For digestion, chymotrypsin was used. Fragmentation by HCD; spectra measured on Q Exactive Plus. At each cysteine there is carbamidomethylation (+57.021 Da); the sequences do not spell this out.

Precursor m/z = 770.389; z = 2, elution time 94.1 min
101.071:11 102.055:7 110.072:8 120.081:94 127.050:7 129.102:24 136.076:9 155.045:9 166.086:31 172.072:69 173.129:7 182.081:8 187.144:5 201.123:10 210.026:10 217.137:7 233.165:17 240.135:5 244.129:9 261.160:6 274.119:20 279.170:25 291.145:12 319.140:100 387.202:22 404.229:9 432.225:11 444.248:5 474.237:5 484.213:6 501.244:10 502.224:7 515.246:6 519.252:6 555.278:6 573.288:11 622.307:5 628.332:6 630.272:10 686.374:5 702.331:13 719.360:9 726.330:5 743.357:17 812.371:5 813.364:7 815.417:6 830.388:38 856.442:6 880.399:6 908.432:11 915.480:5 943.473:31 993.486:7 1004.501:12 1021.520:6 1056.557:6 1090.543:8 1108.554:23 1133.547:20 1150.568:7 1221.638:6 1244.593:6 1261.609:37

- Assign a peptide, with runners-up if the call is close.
  GNFISLDKEEQIF
Estimated probability: 99%

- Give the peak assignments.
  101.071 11 immonium Q
102.055 7 immonium E
110.072 8 none
120.081 94 immonium F
127.050 7 none
129.102 24 none
136.076 9 none
155.045 9 b2-NH3
166.086 31 y1
172.072 69 b2
173.129 7 int. IS-CO
182.081 8 none
187.144 5 none
201.123 10 int. IS
210.026 10 none
217.137 7 none
233.165 17 none
240.135 5 none
244.129 9 int. DK
261.160 6 y2-H2O
274.119 20 none
279.170 25 y2
291.145 12 a3
319.140 100 b3
387.202 22 none
404.229 9 a4
432.225 11 b4
444.248 5 int. SLDK
474.237 5 none
484.213 6 none
501.244 10 b5-H2O
502.224 7 none
515.246 6 int. KEEQ
519.252 6 b5
555.278 6 none
573.288 11 none
622.307 5 b11-H2O++
628.332 6 none
630.272 10 none
686.374 5 none
702.331 13 none
719.360 9 none
726.330 5 none
743.357 17 none
812.371 5 none
813.364 7 none
815.417 6 none
830.388 38 none
856.442 6 none
880.399 6 none
908.432 11 y7
915.480 5 none
943.473 31 none
993.486 7 none
1004.501 12 b9
1021.520 6 y8
1056.557 6 none
1090.543 8 y9-H2O
1108.554 23 y9
1133.547 20 b10
1150.568 7 none
1221.638 6 y10
1244.593 6 none
1261.609 37 b11